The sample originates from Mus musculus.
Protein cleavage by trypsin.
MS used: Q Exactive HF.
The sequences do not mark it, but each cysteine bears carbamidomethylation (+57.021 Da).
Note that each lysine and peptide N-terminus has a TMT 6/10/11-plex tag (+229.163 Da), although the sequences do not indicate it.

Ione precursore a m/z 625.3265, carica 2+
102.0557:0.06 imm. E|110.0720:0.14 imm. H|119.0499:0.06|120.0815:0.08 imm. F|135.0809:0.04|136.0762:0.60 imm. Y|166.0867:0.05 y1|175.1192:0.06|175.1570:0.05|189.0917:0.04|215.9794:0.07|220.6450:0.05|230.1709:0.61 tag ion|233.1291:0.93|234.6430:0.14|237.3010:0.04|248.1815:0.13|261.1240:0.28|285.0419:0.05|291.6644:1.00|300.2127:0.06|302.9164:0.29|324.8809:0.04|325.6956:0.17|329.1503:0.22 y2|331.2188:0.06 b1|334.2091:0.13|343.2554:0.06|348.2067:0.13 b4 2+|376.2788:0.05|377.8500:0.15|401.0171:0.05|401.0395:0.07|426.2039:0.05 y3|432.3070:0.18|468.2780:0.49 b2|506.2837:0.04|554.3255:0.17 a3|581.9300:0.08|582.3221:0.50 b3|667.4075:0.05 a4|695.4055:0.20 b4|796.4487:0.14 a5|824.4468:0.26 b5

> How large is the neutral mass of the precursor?
Take the m/z, subtract 1.00728, multiply what remains by 2, and you get 1248.638 Da.

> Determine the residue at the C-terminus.
F, that is, phenylalanine.

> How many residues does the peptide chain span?
It contains 8 residues.

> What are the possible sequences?
THNLEPYF, high